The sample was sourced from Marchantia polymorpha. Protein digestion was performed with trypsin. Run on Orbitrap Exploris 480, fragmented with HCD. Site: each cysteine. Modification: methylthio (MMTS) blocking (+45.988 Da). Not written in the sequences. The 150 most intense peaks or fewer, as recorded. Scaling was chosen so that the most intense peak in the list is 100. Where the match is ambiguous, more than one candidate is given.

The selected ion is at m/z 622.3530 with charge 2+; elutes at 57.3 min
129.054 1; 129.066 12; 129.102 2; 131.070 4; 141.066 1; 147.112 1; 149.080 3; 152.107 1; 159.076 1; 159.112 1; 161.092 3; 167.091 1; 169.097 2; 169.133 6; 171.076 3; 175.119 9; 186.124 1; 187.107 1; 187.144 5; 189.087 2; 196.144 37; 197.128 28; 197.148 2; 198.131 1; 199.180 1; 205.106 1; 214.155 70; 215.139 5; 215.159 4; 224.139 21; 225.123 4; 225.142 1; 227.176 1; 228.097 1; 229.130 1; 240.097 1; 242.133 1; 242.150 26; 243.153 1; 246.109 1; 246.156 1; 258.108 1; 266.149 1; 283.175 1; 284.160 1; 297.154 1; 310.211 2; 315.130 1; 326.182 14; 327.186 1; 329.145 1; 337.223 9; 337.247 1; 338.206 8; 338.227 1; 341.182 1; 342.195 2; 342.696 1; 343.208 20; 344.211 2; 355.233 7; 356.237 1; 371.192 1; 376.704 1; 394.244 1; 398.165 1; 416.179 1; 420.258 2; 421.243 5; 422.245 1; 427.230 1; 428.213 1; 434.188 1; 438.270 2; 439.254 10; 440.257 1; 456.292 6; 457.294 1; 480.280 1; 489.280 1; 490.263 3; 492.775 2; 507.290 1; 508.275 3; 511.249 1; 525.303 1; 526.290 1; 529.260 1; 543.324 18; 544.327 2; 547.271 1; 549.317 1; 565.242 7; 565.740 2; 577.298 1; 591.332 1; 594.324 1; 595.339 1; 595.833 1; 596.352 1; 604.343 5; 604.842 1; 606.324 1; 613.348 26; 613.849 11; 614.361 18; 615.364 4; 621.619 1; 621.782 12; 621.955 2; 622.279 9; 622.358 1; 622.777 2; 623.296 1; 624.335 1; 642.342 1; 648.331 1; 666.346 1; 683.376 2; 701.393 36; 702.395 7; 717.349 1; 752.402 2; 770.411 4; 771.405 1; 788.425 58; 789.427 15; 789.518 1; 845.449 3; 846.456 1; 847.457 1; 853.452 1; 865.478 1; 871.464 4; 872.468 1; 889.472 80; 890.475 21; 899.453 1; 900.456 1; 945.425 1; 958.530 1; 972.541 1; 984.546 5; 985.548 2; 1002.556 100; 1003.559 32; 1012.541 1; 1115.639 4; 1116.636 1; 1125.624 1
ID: QILTSSASLPAR
How sure: confident, 99%
Close rivals: none found
Calculated mass: 1242.6932 Da | Precursor error: -1.4 ppm | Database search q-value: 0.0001 | Protein: Uncharacterized protein (AXG93_2381s1380, A0A176VQ56) | Location: 159-170 | Organism: Marchantia polymorpha | Order taken from the database: T4-S6
Ions assigned: internal SA-H2O (141.07), internal SA (159.08), internal TS-CO (161.09), internal PA (169.10), internal TS-H2O (171.08), y1 (175.12), internal LT-CO (187.14), internal TS (189.09), internal LT-H2O (197.13), internal LT-H2O isotope (198.13), internal IL-CO (199.18), a2 (214.16), internal LT (215.14), a2 isotope (215.16), b2-H2O (224.14), b2-NH3 (225.12), b2-H2O isotope (225.14), internal IL (227.18), internal SSA-H2O (228.10), y2-NH3 (229.13), b2 (242.15), b2 isotope (243.15), internal SSA (246.11), y2 (246.16), y3-NH3 (326.18), y3-NH3 isotope (327.19), b3-H2O (337.22), b3-NH3 (338.21), b3-H2O isotope (338.23), y7-H2O^2+ (342.20), y7-H2O^2+ isotope (342.70), y3 (343.21), y3 isotope (344.21), b3 (355.23), b3 isotope (356.24), b4-H2O (438.27), b4-NH3 (439.25), b4-NH3 isotope (440.26), y4 (456.29), y4 isotope (457.29), y10-H2O^2+ (492.78), b5-H2O (525.30), b5-NH3 (526.29), y5 (543.32), y5 isotope (544.33), y11-H2O^2+ (549.32), y6-H2O (596.35), prec-H2O^2+ (613.35), prec-H2O^2+ isotope (613.85), y6 (614.36), y6 isotope (615.36), b7-H2O (683.38), y8-NH3 (771.41), y9-H2O (871.46), y9-H2O isotope (872.47), y9 (889.47), y9 isotope (890.48), y10-H2O (984.55), y10-H2O isotope (985.55), y10 (1002.56), y10 isotope (1003.56), y11 (1115.64), y11 isotope (1116.64)